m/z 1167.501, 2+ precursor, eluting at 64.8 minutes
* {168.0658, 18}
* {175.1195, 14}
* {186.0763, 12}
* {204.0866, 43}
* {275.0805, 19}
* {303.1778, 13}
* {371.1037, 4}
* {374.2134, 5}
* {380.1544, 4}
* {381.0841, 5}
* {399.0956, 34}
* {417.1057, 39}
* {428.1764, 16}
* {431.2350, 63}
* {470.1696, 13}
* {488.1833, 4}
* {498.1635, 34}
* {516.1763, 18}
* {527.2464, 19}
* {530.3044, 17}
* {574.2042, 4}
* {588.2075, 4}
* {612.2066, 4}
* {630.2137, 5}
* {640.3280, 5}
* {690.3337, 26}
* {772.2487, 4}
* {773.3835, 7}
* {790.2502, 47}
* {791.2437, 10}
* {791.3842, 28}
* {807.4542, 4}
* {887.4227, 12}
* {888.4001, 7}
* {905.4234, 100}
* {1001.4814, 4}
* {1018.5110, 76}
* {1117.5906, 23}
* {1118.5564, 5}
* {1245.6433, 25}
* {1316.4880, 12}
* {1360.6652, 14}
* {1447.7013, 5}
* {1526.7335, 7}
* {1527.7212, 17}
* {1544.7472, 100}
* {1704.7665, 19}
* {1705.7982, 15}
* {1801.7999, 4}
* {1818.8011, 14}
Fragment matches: 905.4234 is y8, 1544.7472 is y14, 1018.5110 is y9, 431.2350 is y4, 790.2502 is b7, 417.1057 is b4, 498.1635 is b5-H2O, 399.0956 is b4-H2O, 791.3842 is y7, 690.3337 is y6, 1245.6433 is y11, 1117.5906 is y10, 1704.7665 is y15, 527.2464 is internal PSDQV, 275.0805 is internal NC(+57.02), 516.1763 is b5, 530.3044 is y5, 1527.7212 is y14-NH3, 428.1764 is internal PSDQ, 1818.8011 is y16, 175.1195 is y1, 1360.6652 is y12, 303.1778 is y2, 1316.4880 is b12, 887.4227 is y8-H2O, 888.4001 is y8-NH3, 773.3835 is y7-H2O, 1526.7335 is y14-H2O, 640.3280 is internal PSDQVI, 630.2137 is b6, 374.2134 is y3, 1447.7013 is y13, 612.2066 is b6-H2O, 1801.7999 is y16-NH3, 1001.4814 is y9-NH3, 488.1833 is a5, 772.2487 is b7-H2O
Best match: C(+39.99)DGTVNC(+57.02)PSDQVINTC(+57.02)VGAQR, probability 0.70

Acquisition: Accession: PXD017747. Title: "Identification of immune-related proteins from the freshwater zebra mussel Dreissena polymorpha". Sample origin: Dreissena polymorpha. Proteolysis was carried out with trypsin. Recorded on Q Exactive HF.